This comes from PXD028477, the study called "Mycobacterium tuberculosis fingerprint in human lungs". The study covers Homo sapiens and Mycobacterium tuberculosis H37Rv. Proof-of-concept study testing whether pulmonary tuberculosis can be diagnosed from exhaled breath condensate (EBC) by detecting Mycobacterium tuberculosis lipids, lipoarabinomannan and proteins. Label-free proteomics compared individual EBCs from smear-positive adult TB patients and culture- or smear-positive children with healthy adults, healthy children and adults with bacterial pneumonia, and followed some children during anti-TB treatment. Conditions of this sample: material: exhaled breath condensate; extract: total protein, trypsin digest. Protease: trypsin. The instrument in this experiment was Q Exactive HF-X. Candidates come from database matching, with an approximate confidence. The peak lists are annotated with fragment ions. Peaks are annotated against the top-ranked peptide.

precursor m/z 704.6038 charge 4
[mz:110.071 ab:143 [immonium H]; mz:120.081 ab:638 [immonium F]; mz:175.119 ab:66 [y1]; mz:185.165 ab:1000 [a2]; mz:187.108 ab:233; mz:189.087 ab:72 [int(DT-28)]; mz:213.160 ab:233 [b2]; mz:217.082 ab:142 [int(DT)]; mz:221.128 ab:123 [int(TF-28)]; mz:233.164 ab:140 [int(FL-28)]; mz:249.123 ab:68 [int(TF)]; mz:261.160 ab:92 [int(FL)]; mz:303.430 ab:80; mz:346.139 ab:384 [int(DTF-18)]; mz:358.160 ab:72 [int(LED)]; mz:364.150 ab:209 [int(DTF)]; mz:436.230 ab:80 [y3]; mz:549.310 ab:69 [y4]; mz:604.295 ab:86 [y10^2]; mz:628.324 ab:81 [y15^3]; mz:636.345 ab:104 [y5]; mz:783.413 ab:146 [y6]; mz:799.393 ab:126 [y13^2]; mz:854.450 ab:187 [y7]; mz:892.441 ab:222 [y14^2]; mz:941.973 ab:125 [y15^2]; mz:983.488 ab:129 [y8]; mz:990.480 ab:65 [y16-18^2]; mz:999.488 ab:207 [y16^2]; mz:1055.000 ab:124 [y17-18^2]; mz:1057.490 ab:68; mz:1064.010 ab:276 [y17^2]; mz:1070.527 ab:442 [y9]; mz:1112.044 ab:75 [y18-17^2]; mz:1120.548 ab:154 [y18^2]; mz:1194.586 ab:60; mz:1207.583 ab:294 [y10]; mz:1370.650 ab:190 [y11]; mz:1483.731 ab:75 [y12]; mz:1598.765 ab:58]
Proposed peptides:
#1 LVDTFLEDVK[Carboxymethyl]NLYHSEAFSINFR - 75%
Measured neutral mass: 2814.386 Da